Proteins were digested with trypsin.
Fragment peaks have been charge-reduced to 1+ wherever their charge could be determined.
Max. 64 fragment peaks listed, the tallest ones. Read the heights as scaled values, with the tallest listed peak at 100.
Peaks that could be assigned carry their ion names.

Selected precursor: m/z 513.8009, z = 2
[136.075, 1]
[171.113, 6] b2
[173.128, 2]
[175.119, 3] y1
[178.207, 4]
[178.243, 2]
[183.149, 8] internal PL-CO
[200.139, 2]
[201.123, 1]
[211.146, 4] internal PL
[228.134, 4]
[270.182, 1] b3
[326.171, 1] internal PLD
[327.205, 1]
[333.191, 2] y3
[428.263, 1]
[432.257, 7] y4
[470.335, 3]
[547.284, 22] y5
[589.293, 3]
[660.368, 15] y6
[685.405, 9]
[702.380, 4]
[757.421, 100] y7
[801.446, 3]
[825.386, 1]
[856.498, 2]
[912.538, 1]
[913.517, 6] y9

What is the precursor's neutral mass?
The value is 1025.587 Da, the product of (m/z − 1.00728) and 2.

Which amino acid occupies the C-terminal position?
R, that is, arginine.

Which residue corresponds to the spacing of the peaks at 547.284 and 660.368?
That is a gap of 113.084, so it matches leucine or isoleucine (L/I) (residue mass 113.084).

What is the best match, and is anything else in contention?
LGVPLDVSAR, firm, 99%

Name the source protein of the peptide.
Protein peste-like isoform X1 (LOC113497454, A0A7E5VWV3, Trichoplusia ni), residues 405 to 414.

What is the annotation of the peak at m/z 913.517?
The identity of the m/z 913.517 peak is y9: the last 9 residues (GVPLDVSAR), charge 1+.